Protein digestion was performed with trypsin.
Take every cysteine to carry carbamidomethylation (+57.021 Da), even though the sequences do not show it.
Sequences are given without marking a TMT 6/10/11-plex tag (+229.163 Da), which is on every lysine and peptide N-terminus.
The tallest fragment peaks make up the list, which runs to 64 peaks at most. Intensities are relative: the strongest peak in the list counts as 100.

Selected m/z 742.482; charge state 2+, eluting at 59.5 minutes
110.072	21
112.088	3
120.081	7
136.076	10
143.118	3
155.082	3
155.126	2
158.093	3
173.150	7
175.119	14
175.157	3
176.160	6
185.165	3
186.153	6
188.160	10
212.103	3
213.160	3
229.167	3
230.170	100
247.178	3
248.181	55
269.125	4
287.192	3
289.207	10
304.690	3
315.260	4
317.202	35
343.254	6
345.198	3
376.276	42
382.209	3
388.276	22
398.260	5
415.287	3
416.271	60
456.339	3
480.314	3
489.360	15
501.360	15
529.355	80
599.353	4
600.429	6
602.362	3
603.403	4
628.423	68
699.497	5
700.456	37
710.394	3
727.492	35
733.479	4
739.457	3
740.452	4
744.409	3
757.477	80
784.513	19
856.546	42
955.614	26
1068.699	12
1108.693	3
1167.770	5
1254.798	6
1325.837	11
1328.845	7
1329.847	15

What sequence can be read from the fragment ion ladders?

From precursor m/z 742.482 and charge 2+, the neutral mass comes to 1482.949 Da.

y series, C-terminal residue first, counted from water plus a proton (19.018):
y1 376.276: +357.258 = K(+229.16)
y2 489.360: +113.084 = L/I
y3 603.403: +114.043 = N
y4 700.456: +97.053 = P
y5 757.477: +57.021 = G
y6 856.546: +99.069 = V
y7 955.614: +99.068 = V
y8 1068.699: +113.085 = L/I
y9 1167.770: +99.071 = V
Taking the last y ion from MH+ leaves 316.19 = S with the terminal +229.16

With a proton (1.007) as the starting point, the b ladder from the N-terminus reads:
b1 317.202: +316.195 = S with the terminal +229.16
b2 416.271: +99.069 = V
b3 529.355: +113.084 = L/I
b4 628.423: +99.068 = V
b5 727.492: +99.069 = V
b6 784.513: +57.021 = G
b? 1108.693: +324.180 = residues not identified by this step
The gap from the last b ion to the whole peptide (MH+, less water) is 357.25, which corresponds to K(+229.16)

The matched peptide reads SVIVVGPNLK and has a calculated mass of 1482.954 Da. These steps cannot tell L from I.

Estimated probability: 99%
Interpreted peaks: {"230.170": "intact tag", "529.355": "b_3", "757.477": "y_5", "628.423": "b_4", "416.271": "b_2", "376.276": "y_1", "856.546": "y_6", "700.456": "y_4", "317.202": "b_1", "727.492": "b_5", "955.614": "y_7", "388.276": "a_2", "784.513": "b_6", "501.360": "a_3", "489.360": "y_2", "1068.699": "y_8", "289.207": "a_1", "600.429": "a_4", "398.260": "b_2-H2O", "1167.770": "y_9", "699.497": "a_5", "269.125": "GPN internal", "603.403": "y_3", "740.452": "y_5-NH3", "733.479": "precursor-H2O^2", "155.082": "GP internal", "212.103": "PN internal", "382.209": "GPNL internal", "213.160": "VI internal", "185.165": "VI-CO internal", "1108.693": "b_9"}